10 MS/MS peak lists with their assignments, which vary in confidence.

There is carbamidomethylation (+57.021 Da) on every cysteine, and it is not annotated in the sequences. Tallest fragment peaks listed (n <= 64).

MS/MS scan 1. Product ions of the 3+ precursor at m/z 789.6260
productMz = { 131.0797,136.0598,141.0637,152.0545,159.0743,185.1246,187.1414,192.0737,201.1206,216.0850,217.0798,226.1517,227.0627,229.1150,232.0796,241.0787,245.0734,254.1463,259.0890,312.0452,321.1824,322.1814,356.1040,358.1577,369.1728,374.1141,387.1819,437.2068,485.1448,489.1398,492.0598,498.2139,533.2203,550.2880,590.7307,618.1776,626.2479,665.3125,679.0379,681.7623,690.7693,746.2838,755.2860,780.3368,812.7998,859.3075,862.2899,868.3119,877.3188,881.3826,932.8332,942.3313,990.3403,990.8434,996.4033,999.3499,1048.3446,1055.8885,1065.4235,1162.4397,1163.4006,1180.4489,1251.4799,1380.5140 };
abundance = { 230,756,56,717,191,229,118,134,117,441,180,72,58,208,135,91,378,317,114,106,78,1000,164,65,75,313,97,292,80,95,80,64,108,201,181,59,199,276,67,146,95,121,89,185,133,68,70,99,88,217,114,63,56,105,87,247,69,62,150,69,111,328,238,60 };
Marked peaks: 185.1246 = y1+ | 322.1814 = y2+ | 437.2068 = y3+ | 550.2880 = y4+ | 665.3125 = y5+ | 780.3368 = y6+ | 881.3826 = y7+ | 996.4033 = y8+ | 1163.4006 = y9+ | 990.8434 = y16++ | 1048.3446 = y17++ | 159.0743 = b2+ | 387.1819 = b4+ | 1065.4235 = y9-H3PO4+ | 533.2203 = y9-H3PO4++ | 1180.4489 = y10-H3PO4+ | 590.7307 = y10-H3PO4++ | 1251.4799 = y11-H3PO4+ | 626.2479 = y11-H3PO4++ | 690.7693 = y12-H3PO4++ | 755.2860 = y13-H3PO4++ | 812.7998 = y14-H3PO4++ | 877.3188 = y15-H3PO4++ | 999.3499 = y17-H3PO4++ | 1055.8885 = y18-H3PO4++ | 141.0637 = b2-H2O+ | 254.1463 = b3-H2O+ | 369.1728 = b4-H2O+ | 498.2139 = b5-H2O+ | 131.0797 = a2+ | 201.1206 = internal LD-CO | 217.0798 = internal DT | 227.0627 = internal DE-H2O | 229.1150 = internal LD | 241.0787 = internal EE-H2O | 245.0734 = internal DE | 259.0890 = internal EE | 356.1040 = internal DEE-H2O | 358.1577 = internal LDE | 374.1141 = internal DEE | 489.1398 = internal DEED
Top candidate: GTLDEEDEEADS(+79.97)DTDDIDHR(+10.01)
Assignment confidence: high
Share of listed intensity explained: 67% | Measured neutral mass: 2365.856 Da

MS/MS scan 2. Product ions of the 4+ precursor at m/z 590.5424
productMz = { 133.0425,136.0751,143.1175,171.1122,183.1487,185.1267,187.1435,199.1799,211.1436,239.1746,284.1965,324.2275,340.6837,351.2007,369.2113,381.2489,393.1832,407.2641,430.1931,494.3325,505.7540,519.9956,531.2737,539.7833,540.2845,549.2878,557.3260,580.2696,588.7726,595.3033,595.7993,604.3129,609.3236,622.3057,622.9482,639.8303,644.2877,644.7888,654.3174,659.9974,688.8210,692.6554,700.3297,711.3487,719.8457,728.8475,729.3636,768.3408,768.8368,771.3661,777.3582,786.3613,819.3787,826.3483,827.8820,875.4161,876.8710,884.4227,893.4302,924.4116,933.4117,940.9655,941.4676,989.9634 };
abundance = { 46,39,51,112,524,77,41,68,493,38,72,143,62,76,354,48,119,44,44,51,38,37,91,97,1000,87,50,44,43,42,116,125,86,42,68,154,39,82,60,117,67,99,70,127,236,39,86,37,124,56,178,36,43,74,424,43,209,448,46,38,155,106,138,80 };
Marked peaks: 185.1267 = y1+ | 369.2113 = y3+ | 393.1832 = y10+++ | 688.8210 = y12++ | 768.8368 = y13++ | 826.3483 = y14++ | 876.8710 = y15++ | 933.4117 = y16++ | 989.9634 = y17++ | 692.6554 = y18+++ | 171.1122 = b2+ | 284.1965 = b3+ | 381.2489 = b4+ | 494.3325 = b5+ | 351.2007 = y3-H2O+ | 729.3636 = y7-H3PO4+ | 540.2845 = y10-H3PO4++ | 580.2696 = y10-H2O++ | 604.3129 = y11-H3PO4++ | 644.7888 = y11-NH3++ | 639.8303 = y12-H3PO4++ | 719.8457 = y13-H3PO4++ | 777.3582 = y14-H3PO4++ | 827.8820 = y15-H3PO4++ | 884.4227 = y16-H3PO4++ | 924.4116 = y16-H2O++ | 940.9655 = y17-H3PO4++ | 143.1175 = a2+ | 183.1487 = internal LP-CO | 211.1436 = internal LP | 324.2275 = internal LPL | 700.3297 = internal PLLTDC | 133.0425 = Imm-C(cam) | 941.4676 = y17-H3PO4++ isotope
Top candidate: LGLPLLTDCAQPSR(+10.01)PHGS(+79.97)PSR(+10.01)
Assignment confidence: fairly high
Runners-up: LGLPLLTDCAQPS(+79.97)R(+10.01)PHGSPSR(+10.01) (very low)
The peaks do not settle the modification site.
Share of listed intensity explained: 77% | Measured neutral mass: 2358.140 Da

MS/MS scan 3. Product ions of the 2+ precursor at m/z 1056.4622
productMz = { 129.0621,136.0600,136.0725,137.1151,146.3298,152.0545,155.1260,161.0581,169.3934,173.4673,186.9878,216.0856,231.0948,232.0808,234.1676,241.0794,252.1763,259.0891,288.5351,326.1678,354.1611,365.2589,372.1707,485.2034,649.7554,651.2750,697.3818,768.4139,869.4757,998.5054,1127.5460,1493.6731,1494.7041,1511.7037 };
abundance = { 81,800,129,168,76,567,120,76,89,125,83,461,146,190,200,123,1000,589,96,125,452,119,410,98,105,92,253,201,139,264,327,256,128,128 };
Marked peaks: 155.1260 = y1+ | 252.1763 = y2+ | 365.2589 = y3+ | 697.3818 = y7+ | 768.4139 = y8+ | 869.4757 = y9+ | 998.5054 = y10+ | 1127.5460 = y11+ | 259.0891 = b2+ | 372.1707 = b3+ | 137.1151 = y1-H2O+ | 234.1676 = y2-H2O+ | 1511.7037 = y15-H3PO4+ | 241.0794 = b2-H2O+ | 354.1611 = b3-H2O+ | 485.2034 = b4-H2O+ | 231.0948 = a2+ | 129.0621 = internal AG
Top candidate: EELMSS(+79.97)DLEETAGSTSIPK(+8.01)
Assignment confidence: low
Runners-up: EELMS(+79.97)SDLEETAGSTSIPK(+8.01) (very low)
The peaks do not settle the modification site.
Measured neutral mass: 2110.910 Da

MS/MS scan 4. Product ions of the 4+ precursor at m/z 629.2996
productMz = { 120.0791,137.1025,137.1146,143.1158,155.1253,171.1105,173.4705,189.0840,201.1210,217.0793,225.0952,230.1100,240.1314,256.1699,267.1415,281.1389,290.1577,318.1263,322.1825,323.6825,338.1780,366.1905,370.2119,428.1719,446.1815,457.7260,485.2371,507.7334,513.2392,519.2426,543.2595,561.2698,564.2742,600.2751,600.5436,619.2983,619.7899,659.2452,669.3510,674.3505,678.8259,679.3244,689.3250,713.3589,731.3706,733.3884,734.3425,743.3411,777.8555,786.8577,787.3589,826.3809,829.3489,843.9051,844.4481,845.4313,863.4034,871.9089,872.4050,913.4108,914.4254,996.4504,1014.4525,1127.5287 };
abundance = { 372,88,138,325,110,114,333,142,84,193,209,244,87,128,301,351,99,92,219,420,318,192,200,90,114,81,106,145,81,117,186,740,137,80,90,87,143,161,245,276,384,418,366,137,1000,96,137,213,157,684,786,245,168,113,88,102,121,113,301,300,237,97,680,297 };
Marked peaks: 155.1253 = y1+ | 256.1699 = y2+ | 370.2119 = y3+ | 485.2371 = y4+ | 689.3250 = y6+ | 826.3809 = y7+ | 913.4108 = y8+ | 1014.4525 = y9+ | 507.7334 = y9++ | 1127.5287 = y10+ | 564.2742 = y10++ | 678.8259 = y12++ | 743.3411 = y13++ | 786.8577 = y14++ | 871.9089 = y16++ | 619.2983 = y17+++ | 225.0952 = b2+ | 338.1780 = b3+ | 659.2452 = b6+ | 829.3489 = b8+ | 137.1146 = y1-H2O+ | 996.4504 = y9-H2O+ | 619.7899 = y11-NH3++ | 734.3425 = y13-H2O++ | 777.8555 = y14-H2O++ | 863.4034 = y16-NH3++ | 561.2698 = b6-H3PO4+ | 281.1389 = b6-H3PO4++ | 674.3505 = b7-H3PO4+ | 731.3706 = b8-H3PO4+ | 366.1905 = b8-H3PO4++ | 844.4481 = b9-H3PO4+ | 143.1158 = internal GL-CO | 171.1105 = internal GL | 189.0840 = internal TS | 201.1210 = internal SL | 217.0793 = internal SE | 230.1100 = internal TQ | 318.1263 = internal SET | 446.1815 = internal SETQ | 679.3244 = y12++ isotope | 787.3589 = y14++ isotope | 914.4254 = y8+ isotope
Top candidate: HSLPS(+79.97)GLGLSETQITSHGFDNTK(+8.01)
Assignment confidence: fairly high
Share of listed intensity explained: 76% | Measured neutral mass: 2513.169 Da

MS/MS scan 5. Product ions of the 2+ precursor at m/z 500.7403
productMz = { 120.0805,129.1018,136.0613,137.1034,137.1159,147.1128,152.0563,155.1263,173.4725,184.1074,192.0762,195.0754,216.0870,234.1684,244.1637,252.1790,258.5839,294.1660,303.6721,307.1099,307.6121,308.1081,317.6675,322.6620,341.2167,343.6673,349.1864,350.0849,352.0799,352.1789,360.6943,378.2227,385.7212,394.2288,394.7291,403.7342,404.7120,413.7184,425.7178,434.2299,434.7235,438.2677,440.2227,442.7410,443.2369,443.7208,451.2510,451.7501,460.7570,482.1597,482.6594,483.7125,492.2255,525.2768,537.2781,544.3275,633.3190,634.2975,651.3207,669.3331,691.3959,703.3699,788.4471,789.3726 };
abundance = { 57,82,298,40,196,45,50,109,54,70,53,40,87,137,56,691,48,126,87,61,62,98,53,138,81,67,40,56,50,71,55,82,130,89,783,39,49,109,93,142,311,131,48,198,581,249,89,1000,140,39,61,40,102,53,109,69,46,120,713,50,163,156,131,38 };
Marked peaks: 155.1263 = y1+ | 252.1790 = y2+ | 789.3726 = y6+ | 443.7208 = y7++ | 525.2768 = b4+ | 137.1159 = y1-H2O+ | 234.1684 = y2-H2O+ | 378.2227 = y4-H3PO4+ | 544.3275 = y5-H3PO4+ | 691.3959 = y6-H3PO4+ | 788.4471 = y7-H3PO4+ | 394.7291 = y7-H3PO4++ | 195.0754 = b2-NH3+ | 651.3207 = b6-H3PO4+ | 184.1074 = a2+ | 451.7501 = parent-H3PO4++ | 492.2255 = parent-NH3++ | 120.0805 = Imm-F
Top candidate: NPFR(+10.01)GS(+79.97)PK(+8.01)
Assignment confidence: high
Share of listed intensity explained: 50% | Measured neutral mass: 999.466 Da

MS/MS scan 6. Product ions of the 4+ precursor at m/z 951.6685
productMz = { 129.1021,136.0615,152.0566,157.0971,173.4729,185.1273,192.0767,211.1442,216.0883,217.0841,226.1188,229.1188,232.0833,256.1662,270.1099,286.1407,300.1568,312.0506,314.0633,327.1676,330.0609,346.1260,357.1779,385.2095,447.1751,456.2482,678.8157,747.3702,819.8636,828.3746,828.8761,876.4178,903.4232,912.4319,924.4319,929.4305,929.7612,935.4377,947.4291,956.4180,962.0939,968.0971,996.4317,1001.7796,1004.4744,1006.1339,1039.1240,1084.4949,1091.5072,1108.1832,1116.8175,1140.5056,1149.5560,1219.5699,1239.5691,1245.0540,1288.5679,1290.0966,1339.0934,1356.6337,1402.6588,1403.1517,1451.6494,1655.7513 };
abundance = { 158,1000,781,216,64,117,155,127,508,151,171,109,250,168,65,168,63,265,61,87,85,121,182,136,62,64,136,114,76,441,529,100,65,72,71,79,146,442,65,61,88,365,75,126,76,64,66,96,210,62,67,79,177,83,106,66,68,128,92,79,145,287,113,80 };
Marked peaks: 185.1273 = y1+ | 747.3702 = y6+ | 876.4178 = y7+ | 1004.4744 = y8+ | 1091.5072 = y9+ | 1219.5699 = y10+ | 1356.6337 = y11+ | 678.8157 = y11++ | 1655.7513 = y14+ | 828.3746 = y14++ | 1245.0540 = y22++ | 1288.5679 = y23++ | 1339.0934 = y24++ | 1403.1517 = y25++ | 1451.6494 = y26++ | 968.0971 = y26+++ | 1001.7796 = y27+++ | 1116.8175 = y30+++ | 1140.5056 = y31+++ | 157.0971 = b2+ | 256.1662 = b3+ | 385.2095 = b4+ | 456.2482 = b5+ | 947.4291 = b18++ | 286.1407 = y4-H2O++ | 819.8636 = y14-NH3++ | 1239.5691 = y23-H3PO4++ | 1290.0966 = y24-H3PO4++ | 1402.6588 = y26-H3PO4++ | 129.1021 = a2+ | 300.1568 = internal VEA | 327.1676 = internal TPQ | 346.1260 = internal SEE | 357.1779 = internal GVEA | 447.1751 = internal SEET | 828.8761 = y14++ isotope
Top candidate: VGVEASEETPQTSS(+79.97)SSAR(+10.01)PGTPSDHQSQEASQFER(+10.01)
Assignment confidence: low
Runners-up: VGVEASEETPQTS(+79.97)SSSAR(+10.01)PGTPSDHQSQEASQFER(+10.01) (very low); VGVEASEETPQTSSSS(+79.97)AR(+10.01)PGTPSDHQSQEASQFER(+10.01) (very low); VGVEASEETPQTSSS(+79.97)SAR(+10.01)PGTPSDHQSQEASQFER(+10.01) (very low)
The peaks do not settle the modification site.
Measured neutral mass: 3802.645 Da

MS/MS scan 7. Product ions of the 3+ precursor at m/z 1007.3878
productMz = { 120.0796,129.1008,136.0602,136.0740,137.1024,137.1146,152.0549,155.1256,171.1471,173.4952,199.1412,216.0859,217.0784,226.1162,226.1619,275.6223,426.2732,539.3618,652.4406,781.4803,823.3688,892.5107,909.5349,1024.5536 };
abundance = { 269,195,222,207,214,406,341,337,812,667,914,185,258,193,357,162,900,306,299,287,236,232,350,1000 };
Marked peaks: nothing assigned
Top candidate: unassigned
Measured neutral mass: 3019.142 Da

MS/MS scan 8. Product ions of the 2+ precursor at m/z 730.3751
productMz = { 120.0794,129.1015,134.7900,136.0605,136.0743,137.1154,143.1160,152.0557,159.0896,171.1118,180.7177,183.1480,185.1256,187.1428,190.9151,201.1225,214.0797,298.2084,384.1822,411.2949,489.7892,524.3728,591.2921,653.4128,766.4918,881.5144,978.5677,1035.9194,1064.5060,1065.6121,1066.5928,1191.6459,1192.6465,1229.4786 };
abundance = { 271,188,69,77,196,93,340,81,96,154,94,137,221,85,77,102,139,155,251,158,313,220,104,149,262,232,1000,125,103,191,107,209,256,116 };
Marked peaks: 185.1256 = y1+ | 298.2084 = y2+ | 411.2949 = y3+ | 524.3728 = y4+ | 653.4128 = y5+ | 766.4918 = y6+ | 881.5144 = y7+ | 978.5677 = y8+ | 489.7892 = y8++ | 1065.6121 = y9+ | 171.1118 = b2+ | 1191.6459 = y11-H3PO4+ | 384.1822 = b5-H3PO4+ | 143.1160 = a2+ | 1192.6465 = y11-H3PO4+ isotope
Top candidate: GLGS(+79.97)SPDLELLLR(+10.01)
Assignment confidence: low
Runners-up: GLGSS(+79.97)PDLELLLR(+10.01) (low)
The peaks do not settle the modification site.
Measured neutral mass: 1458.736 Da

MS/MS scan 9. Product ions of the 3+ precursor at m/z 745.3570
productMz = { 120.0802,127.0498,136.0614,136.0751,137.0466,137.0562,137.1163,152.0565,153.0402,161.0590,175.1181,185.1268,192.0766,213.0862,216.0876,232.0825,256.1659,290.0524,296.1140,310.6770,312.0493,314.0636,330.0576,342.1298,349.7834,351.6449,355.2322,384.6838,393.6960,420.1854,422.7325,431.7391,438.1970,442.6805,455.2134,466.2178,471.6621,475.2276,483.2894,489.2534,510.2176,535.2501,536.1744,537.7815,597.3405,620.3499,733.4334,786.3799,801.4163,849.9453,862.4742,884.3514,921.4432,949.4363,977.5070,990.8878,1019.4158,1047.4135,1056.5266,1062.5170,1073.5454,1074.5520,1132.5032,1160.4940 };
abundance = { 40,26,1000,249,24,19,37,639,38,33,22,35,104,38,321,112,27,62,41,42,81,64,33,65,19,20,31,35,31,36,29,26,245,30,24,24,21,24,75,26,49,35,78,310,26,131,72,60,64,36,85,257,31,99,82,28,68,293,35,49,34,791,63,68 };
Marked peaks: 185.1268 = y1+ | 256.1659 = y2+ | 355.2322 = y3+ | 483.2894 = y4+ | 620.3499 = y5+ | 310.6770 = y5++ | 733.4334 = y6+ | 862.4742 = y7+ | 431.7391 = y7++ | 977.5070 = y8+ | 489.2534 = y8++ | 1074.5520 = y9+ | 537.7815 = y9++ | 801.4163 = y14++ | 849.9453 = y15++ | 536.1744 = b4+ | 884.3514 = b8+ | 442.6805 = b8++ | 1047.4135 = b9+ | 1160.4940 = b10+ | 422.7325 = y7-H2O++ | 438.1970 = b4-H3PO4+ | 535.2501 = b5-H3PO4+ | 786.3799 = b8-H3PO4+ | 393.6960 = b8-H3PO4++ | 949.4363 = b9-H3PO4+ | 475.2276 = b9-H3PO4++ | 1062.5170 = b10-H3PO4+ | 1019.4158 = a9+ | 1132.5032 = a10+ | 213.0862 = internal PD | 342.1298 = internal PDE | 455.2134 = internal IPDE | 136.0751 = Imm-Y
Top candidate: DR(+10.01)SS(+79.97)PPPGYIPDELHQVAR(+10.01)
Assignment confidence: medium
Runners-up: DR(+10.01)S(+79.97)SPPPGYIPDELHQVAR(+10.01) (very low)
The peaks do not settle the modification site.
Measured neutral mass: 2233.049 Da

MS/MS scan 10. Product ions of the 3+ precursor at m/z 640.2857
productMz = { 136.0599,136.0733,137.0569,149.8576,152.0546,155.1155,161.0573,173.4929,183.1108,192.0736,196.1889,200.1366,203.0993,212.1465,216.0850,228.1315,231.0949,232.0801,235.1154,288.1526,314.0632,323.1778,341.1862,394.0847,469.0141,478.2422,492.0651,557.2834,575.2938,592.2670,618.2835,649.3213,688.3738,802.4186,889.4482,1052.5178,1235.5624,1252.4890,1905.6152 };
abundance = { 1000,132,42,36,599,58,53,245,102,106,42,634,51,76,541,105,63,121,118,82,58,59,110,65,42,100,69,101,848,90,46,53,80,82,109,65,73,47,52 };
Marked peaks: 212.1465 = y2+ | 341.1862 = y3+ | 478.2422 = y4+ | 575.2938 = y5+ | 288.1526 = y5++ | 688.3738 = y6+ | 802.4186 = y7+ | 889.4482 = y8+ | 1052.5178 = y9+ | 228.1315 = b2+ | 323.1778 = y3-H2O+ | 557.2834 = y5-H2O+ | 1235.5624 = y11-H3PO4+ | 618.2835 = y11-H3PO4++ | 200.1366 = a2+ | 203.0993 = internal TE-CO | 231.0949 = internal TE | 235.1154 = internal PH | 136.0733 = Imm-Y
Top candidate: NLTEQNS(+79.97)YSNIPHEGK(+8.01)
Assignment confidence: fairly high
Runners-up: NLT(+79.97)EQNSYSNIPHEGK(+8.01) (very low)
The peaks do not settle the modification site.
Share of listed intensity explained: 46% | Measured neutral mass: 1917.835 Da

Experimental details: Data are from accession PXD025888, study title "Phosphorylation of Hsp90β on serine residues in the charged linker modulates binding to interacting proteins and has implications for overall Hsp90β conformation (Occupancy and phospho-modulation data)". The sample originates from Homo sapiens. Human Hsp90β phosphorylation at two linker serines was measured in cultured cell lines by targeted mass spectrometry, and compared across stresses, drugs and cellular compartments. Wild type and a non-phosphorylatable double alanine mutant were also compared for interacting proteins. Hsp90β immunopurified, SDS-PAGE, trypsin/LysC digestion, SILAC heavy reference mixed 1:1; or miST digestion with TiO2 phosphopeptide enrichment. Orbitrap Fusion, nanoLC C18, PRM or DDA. Spectrometer: Orbitrap Fusion.